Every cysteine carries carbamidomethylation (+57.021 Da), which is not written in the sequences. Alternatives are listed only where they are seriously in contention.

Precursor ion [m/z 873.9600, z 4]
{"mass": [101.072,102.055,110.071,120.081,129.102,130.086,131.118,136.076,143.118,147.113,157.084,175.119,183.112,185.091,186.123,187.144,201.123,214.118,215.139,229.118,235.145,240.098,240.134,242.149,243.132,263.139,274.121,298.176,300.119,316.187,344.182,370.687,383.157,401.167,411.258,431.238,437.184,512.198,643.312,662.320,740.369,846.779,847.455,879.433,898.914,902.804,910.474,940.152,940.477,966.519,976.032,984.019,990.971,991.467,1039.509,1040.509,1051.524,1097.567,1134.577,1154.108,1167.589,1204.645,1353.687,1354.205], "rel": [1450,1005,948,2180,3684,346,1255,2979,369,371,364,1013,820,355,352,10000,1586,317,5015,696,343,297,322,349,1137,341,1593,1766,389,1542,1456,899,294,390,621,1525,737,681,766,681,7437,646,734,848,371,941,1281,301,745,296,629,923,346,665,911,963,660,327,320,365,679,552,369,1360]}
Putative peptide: TITLEVEPSDTIENVKAKIQ[Deamidated]DKEGIPPDQQR 80%; TITLEVEPSDTIEN[Deamidated]VKAKIQDKEGIPPDQQR 10%
Positional isomers that this scan does not fully resolve.
Annotation, assuming the first: 101.072 [imm(Q)], 102.055 [imm(E)], 175.119 [y1], 185.091 [internal PS], 186.123 [internal NV-CO], 187.144 [a2], 201.123 [internal EV-CO], 214.118 [internal NV], 215.139 [b2], 229.118 [internal EV], 243.132 [internal LE], 298.176 [b3-H2O], 300.119 [internal PSD], 316.187 [b3], 344.182 [internal TLE], 370.687 [y6^2+], 401.167 [internal PSDT], 411.258 [b4-H2O], 431.238 [y3], 643.312 [y5], 740.369 [y6], 910.474 [y8], 976.032 [y17^2+], 1039.509 [y9], 1040.509 [y9 M+1], 1097.567 [y19^2+], 1154.108 [y20^2+], 1167.589 [y10], 1204.645 [y21^2+], 1354.205 [y24^2+]

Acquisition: The biological material was derived from Homo sapiens. Sample conditions: material: peripheral blood mononuclear cells; treatment: untreated control; extract: cytoplasmic proteins; method: LC-MS/MS, Q Exactive. Proteolysis was carried out with trypsin. The technique used to fragment the peptides was HCD.